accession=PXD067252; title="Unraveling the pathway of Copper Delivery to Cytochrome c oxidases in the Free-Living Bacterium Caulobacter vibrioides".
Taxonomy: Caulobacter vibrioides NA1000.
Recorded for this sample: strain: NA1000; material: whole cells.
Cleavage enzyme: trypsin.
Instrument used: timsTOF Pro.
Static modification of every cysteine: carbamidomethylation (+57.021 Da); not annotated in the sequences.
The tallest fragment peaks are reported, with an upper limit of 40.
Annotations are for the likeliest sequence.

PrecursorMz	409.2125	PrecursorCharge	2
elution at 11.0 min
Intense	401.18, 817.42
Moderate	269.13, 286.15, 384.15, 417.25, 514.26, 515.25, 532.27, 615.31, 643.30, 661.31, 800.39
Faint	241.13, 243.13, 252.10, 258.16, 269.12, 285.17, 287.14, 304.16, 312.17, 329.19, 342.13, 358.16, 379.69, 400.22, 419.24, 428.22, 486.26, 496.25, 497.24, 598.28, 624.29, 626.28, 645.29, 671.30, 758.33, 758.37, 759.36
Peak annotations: 286.15 = y_2-H2O+ | 287.14 = y_2-NH3+ | 304.16 = y_2+ | 400.22 = p-H2O++ | 401.18 = b_4+ | 417.25 = y_3+ | 486.26 = y_4+ | 496.25 = b_5-H2O+ | 514.26 = b_5+ | 615.31 = a_6+ | 643.30 = b_6+ | 817.42 = p+
Ranked matches: {"ISMS(-18.01)LER": "65%", "IS(-18.01)MSLER": "15%"}
These differ only in where the modification sits.
Observed mass: 816.410 Da